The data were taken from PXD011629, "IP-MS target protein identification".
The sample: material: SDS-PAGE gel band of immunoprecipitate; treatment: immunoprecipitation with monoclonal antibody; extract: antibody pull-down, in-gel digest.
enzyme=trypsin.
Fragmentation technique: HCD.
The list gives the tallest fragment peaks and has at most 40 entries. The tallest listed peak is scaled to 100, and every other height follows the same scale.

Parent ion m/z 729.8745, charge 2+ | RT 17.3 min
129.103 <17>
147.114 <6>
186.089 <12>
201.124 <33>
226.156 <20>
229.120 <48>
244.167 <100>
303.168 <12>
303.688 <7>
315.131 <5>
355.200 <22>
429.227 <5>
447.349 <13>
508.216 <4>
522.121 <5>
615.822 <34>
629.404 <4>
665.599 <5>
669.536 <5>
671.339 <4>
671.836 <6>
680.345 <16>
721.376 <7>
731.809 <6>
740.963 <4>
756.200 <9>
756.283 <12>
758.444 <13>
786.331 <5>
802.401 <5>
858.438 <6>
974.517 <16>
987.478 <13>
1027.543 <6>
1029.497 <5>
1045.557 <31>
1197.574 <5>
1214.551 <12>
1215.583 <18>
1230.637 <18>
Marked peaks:
147.114 y1 +K
244.167 y2 +P
629.404 y5 +KKE
758.444 y6 +E
974.517 y8 +TD
1045.557 y9 +A
1230.637 y11 +GQ
615.822 y11(2+)
680.345 y12(2+) +E
229.120 b2 +VE
1215.583 b11
129.103 y1-18
226.156 y2-18
355.200 y3-18
1027.543 y9-18
671.339 y12-18(2+)
671.836 y12-17(2+)
1197.574 b11-18
201.124 a2
186.089 int(GQ)
315.131 int(EGQ)
Call: VEGQATDEKKEPK
Reliability: 99%
Mods: none
Calculated mass: 1457.7362 Da
Precursor error: -1.2 ppm
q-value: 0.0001
Protein: SWI/SNF complex subunit SMARCC2 (SMARCC2, Q8TAQ2)
Protein's organism: Homo sapiens
Order not shown by the fragments: G3-Q4, T6-D7, K9-E11